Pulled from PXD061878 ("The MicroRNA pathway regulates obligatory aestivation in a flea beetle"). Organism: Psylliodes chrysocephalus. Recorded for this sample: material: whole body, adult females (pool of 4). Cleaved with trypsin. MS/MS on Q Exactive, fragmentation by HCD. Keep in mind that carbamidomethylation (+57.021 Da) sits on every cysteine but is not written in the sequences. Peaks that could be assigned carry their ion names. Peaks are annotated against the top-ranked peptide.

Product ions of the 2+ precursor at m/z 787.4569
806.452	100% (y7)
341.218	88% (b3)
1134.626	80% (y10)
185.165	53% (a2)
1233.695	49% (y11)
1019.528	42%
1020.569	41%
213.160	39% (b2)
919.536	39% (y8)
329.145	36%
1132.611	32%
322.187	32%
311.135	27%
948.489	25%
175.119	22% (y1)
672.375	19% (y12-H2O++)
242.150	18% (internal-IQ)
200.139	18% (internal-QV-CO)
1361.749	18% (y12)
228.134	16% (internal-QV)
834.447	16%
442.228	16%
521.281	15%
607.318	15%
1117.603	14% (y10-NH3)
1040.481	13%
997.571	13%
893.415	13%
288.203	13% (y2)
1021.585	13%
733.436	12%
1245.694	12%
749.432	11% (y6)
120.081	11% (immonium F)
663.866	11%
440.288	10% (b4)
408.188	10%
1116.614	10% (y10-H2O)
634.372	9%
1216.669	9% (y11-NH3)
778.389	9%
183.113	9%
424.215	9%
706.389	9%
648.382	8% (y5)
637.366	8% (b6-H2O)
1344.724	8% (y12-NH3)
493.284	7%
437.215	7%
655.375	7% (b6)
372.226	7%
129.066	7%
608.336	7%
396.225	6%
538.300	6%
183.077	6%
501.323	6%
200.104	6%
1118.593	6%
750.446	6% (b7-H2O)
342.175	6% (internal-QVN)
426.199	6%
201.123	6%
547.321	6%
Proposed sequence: VIQVNTIGTFNVIR, probability 99%
Mods: none; Formula: C71H120N20O20; Calculated monoisotopic mass: 1572.8988 Da; Precursor error: +0.3 ppm; Explained intensity: 56%; Bonds covered: 9 of 13; Protein match: 3-hydroxyacyl-CoA dehydrogenase type-2 (PSYICH_LOCUS13078, A0A9P0D7C0); Protein positions: 163-176; Species: Psylliodes chrysocephalus; Observed mass: 1572.899 Da
Likely co-fragmented peptide: EAQILANGAVGIDFR/2 at m/z 787.42, with 322.187 -> y2, 329.145 -> b3, 437.215 -> y3, 442.228 -> b4, 607.318 -> y5, 706.389 -> y6, 834.447 -> y8, 948.489 -> y9, 1019.528 -> y10, 1132.611 -> y11, 1245.694 -> y12